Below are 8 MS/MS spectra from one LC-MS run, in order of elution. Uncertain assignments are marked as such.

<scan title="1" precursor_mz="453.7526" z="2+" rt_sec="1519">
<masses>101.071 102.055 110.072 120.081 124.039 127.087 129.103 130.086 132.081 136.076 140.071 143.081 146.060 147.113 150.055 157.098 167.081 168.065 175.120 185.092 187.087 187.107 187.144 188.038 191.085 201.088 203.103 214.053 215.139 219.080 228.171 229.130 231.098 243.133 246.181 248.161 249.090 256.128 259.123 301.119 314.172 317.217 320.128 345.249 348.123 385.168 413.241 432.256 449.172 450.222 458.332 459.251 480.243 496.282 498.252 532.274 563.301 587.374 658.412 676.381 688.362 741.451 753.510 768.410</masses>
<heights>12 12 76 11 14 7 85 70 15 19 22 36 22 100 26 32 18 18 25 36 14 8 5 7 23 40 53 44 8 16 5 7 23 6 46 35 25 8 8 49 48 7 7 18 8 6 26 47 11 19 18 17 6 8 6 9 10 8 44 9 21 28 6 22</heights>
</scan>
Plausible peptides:
1. TM(ox)AEIVVK	99%
Elemental formula: C39H71N9O13S | Theoretical neutral mass: 905.4892 Da | Share of listed intensity explained: 41% | Measured neutral mass: 905.491 Da
Ion assignments:
m/z 147.113: y1
m/z 129.103: y1-H2O
m/z 130.086: y1-NH3
m/z 314.172: int AEI
m/z 246.181: y2
m/z 658.412: y6
m/z 185.092: b2-CH4SO
m/z 741.451: y7-CH4SO
m/z 413.241: int AEIV
m/z 249.090: b2
m/z 458.332: y4
m/z 345.249: y3
m/z 102.055: E immonium
m/z 449.172: b4
m/z 348.123: int M(ox)AE
m/z 587.374: y5
m/z 256.128: b3-CH4SO
m/z 320.128: b3
m/z 385.168: b4-CH4SO
m/z 498.252: b5-CH4SO
m/z 228.171: y2-H2O

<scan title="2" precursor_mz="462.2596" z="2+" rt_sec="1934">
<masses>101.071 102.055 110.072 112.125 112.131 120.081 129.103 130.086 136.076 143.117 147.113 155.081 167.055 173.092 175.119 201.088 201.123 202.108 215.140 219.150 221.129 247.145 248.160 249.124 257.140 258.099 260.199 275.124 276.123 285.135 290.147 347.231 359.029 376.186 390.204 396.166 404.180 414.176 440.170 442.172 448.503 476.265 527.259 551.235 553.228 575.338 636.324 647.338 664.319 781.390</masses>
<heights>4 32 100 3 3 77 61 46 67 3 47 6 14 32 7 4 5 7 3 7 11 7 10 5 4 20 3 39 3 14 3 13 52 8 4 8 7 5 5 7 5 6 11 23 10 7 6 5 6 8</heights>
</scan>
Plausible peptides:
1. HHFELIK	80%
Measured neutral mass: 922.505 Da
Ion assignments:
m/z 110.072: H immonium
m/z 120.081: F immonium
m/z 129.103: y1-H2O
m/z 147.113: y1
m/z 130.086: y1-NH3
m/z 275.124: b2
m/z 102.055: E immonium
m/z 551.235: b4
m/z 285.135: int HF
m/z 527.259: int HFEL
m/z 396.166: int HFE-H2O
m/z 404.180: b3-H2O
m/z 664.319: b5
m/z 636.324: a5
m/z 414.176: int HFE
m/z 257.140: int HF-CO
m/z 390.204: int FEL
m/z 260.199: y2
m/z 276.123: b4²⁺

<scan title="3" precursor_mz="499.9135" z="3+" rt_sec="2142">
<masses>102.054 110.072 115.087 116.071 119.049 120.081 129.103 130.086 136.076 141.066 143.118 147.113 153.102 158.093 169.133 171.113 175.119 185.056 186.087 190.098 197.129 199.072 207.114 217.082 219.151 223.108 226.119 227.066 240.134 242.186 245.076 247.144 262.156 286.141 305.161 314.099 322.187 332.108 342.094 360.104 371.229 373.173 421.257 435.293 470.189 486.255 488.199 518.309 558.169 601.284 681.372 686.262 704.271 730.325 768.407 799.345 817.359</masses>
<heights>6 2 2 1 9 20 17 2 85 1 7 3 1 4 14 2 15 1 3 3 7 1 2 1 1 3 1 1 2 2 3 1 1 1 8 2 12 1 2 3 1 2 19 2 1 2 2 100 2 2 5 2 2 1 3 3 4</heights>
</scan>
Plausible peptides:
1. IKEDDESYPVFR	99%
Elemental formula: C67H100N16O23 | Theoretical neutral mass: 1496.7147 Da | Share of listed intensity explained: 82% | Measured neutral mass: 1496.719 Da
Ion assignments:
m/z 518.309: y4
m/z 136.076: Y immonium
m/z 120.081: F immonium
m/z 421.257: y3
m/z 175.119: y1
m/z 169.133: int PV-CO
m/z 322.187: y2
m/z 305.161: y2-NH3
m/z 197.129: int PV
m/z 102.054: E immonium
m/z 681.372: y5
m/z 817.359: b7
m/z 158.093: y1-NH3
m/z 768.407: y6
m/z 799.345: b7-H2O
m/z 360.104: int EDD
m/z 245.076: int ED
m/z 601.284: b5
m/z 342.094: int EDD-H2O
m/z 488.199: int KEDD
m/z 486.255: b4
m/z 242.186: b2
m/z 373.173: int KED
m/z 314.099: int DES-H2O
m/z 219.151: int VF-CO
m/z 227.066: int ED-H2O
m/z 199.072: int ES-H2O
m/z 332.108: int DES
m/z 371.229: b3
m/z 730.325: b6
m/z 247.144: int VF
m/z 217.082: int ES

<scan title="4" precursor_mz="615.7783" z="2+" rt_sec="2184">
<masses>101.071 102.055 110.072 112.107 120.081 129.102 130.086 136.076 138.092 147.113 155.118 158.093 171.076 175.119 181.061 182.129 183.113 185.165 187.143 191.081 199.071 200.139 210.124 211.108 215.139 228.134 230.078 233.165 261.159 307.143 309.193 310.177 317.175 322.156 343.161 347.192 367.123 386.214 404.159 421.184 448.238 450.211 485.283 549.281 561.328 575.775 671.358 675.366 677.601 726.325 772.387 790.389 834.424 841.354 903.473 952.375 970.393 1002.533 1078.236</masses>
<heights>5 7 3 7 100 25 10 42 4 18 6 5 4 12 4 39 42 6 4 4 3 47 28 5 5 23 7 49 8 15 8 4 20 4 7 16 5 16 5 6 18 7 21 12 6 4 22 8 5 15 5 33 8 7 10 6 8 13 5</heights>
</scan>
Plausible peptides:
1. FIEDGTFNC(cam)K	99%
Elemental formula: C54H79N13O18S | Theoretical neutral mass: 1229.5387 Da | Share of listed intensity explained: 33% | Measured neutral mass: 1229.542 Da
Ion assignments:
m/z 120.081: F immonium
m/z 233.165: a2
m/z 129.102: y1-H2O
m/z 147.113: y1
m/z 307.143: y2
m/z 726.325: y6
m/z 130.086: y1-NH3
m/z 261.159: b2
m/z 970.393: y8
m/z 841.354: y7
m/z 102.055: E immonium
m/z 421.184: y3
m/z 952.375: y8-H2O
m/z 404.159: y3-NH3

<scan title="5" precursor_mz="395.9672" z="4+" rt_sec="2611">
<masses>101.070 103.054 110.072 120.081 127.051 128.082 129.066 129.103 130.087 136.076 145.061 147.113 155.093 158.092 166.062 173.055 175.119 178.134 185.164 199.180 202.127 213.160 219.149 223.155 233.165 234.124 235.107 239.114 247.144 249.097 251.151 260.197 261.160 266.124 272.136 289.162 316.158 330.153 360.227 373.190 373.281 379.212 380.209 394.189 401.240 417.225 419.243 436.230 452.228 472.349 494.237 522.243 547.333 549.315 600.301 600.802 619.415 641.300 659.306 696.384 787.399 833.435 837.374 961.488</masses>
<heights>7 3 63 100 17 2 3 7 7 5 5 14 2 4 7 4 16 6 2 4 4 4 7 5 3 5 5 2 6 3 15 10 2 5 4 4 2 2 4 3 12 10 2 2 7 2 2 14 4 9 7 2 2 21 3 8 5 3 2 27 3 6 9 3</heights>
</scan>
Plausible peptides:
1. ILHQQQHFLFNR	99%
Elemental formula: C73H109N23O17 | Theoretical neutral mass: 1579.8372 Da | Share of listed intensity explained: 59% | Measured neutral mass: 1579.840 Da
Ion assignments:
m/z 120.081: F immonium
m/z 110.072: H immonium
m/z 696.384: y5
m/z 549.315: y4
m/z 175.119: y1
m/z 251.151: int LH
m/z 436.230: y3
m/z 600.802: y9-NH3²⁺
m/z 101.070: Q immonium
m/z 833.435: y6
m/z 223.155: int LH-CO
m/z 266.124: int HQ
m/z 289.162: y2
m/z 199.180: a2
m/z 452.228: y10³⁺
m/z 272.136: y2-NH3
m/z 158.092: y1-NH3
m/z 233.165: int FL-CO
m/z 961.488: y7
m/z 522.243: int HQQQ
m/z 261.160: int FL
m/z 417.225: y6²⁺

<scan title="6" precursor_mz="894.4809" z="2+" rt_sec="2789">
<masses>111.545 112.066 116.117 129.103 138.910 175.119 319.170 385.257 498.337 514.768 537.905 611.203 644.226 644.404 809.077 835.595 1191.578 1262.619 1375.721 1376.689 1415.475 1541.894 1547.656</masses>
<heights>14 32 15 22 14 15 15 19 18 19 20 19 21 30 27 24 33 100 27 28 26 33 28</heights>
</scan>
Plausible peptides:
1. KGNIIASSEEDLIVGSR	90%
Elemental formula: C75H130N22O28 | Theoretical neutral mass: 1786.9425 Da | Share of listed intensity explained: 37% | Measured neutral mass: 1786.947 Da
Ion assignments:
m/z 1262.619: y12
m/z 1191.578: y11
m/z 644.404: y6
m/z 1375.721: y13
m/z 319.170: y3
m/z 175.119: y1

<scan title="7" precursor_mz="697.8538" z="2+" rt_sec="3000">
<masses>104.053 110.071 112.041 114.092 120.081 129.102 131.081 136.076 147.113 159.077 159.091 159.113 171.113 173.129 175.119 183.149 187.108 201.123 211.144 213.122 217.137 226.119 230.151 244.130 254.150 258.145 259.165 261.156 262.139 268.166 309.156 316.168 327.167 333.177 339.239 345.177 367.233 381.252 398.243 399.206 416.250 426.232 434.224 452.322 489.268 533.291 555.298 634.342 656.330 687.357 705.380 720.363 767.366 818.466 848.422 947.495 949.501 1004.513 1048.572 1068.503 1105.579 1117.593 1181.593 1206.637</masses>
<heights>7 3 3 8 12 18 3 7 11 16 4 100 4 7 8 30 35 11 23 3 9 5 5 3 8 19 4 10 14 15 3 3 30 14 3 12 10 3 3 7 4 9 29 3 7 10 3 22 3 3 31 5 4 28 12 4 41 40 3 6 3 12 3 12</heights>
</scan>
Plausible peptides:
1. LGTENLFMEVNK	90%
Elemental formula: C61H99N15O20S | Theoretical neutral mass: 1393.6912 Da | Share of listed intensity explained: 10% | Measured neutral mass: 1393.693 Da
Ion assignments:
m/z 129.102: y1-H2O
m/z 120.081: F immonium
m/z 147.113: y1
m/z 261.156: y2
m/z 254.150: b3-H2O
m/z 104.053: M immonium
m/z 489.268: y4
m/z 171.113: b2
m/z 244.130: y2-NH3
Further peaks fit a co-eluting peptide: SVTGVMLATVTADK, 2+, precursor 696.88. Ions: b2 187.108, y2 262.139, y3 333.177, b4 345.177, y4 434.224, y5 533.291, y6 634.342, y7 705.380, y8 818.466, y9 949.501, y10 1048.572, y12 1206.637

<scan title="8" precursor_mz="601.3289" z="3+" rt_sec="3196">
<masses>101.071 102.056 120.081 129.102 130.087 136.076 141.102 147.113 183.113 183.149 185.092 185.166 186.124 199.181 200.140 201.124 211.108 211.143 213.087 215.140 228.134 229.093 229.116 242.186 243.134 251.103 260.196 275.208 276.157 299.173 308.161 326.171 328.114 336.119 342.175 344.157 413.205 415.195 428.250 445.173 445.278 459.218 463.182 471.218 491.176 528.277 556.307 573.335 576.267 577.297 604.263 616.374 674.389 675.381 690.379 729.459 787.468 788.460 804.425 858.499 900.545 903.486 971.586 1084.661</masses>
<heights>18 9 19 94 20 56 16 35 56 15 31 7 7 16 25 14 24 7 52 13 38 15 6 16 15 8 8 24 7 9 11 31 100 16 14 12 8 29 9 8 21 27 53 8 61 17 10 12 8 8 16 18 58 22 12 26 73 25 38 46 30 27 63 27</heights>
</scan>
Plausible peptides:
1. INPDDYILELNNIKK	99%
Elemental formula: C81H132N20O26 | Theoretical neutral mass: 1800.9622 Da | Share of listed intensity explained: 44% | Measured neutral mass: 1800.965 Da
Ion assignments:
m/z 328.114: int PDD
m/z 129.102: y1-H2O
m/z 971.586: y8
m/z 491.176: int PDDY
m/z 136.076: Y immonium
m/z 858.499: y7
m/z 228.134: b2
m/z 147.113: y1
m/z 1084.661: y9
m/z 729.459: y6
m/z 200.140: a2
m/z 275.208: y2
m/z 211.108: b2-NH3
m/z 130.087: y1-NH3
m/z 616.374: y5
m/z 604.263: int PDDYI
m/z 342.175: int LNN
m/z 308.161: b3-NH3
m/z 102.056: E immonium
m/z 471.218: int ELNN

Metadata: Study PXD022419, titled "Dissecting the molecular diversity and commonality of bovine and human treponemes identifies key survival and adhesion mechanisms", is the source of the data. Recorded for this sample: organism: Treponema pedis; material: cell pellet. The digesting enzyme was trypsin. Instrument used: Q Exactive.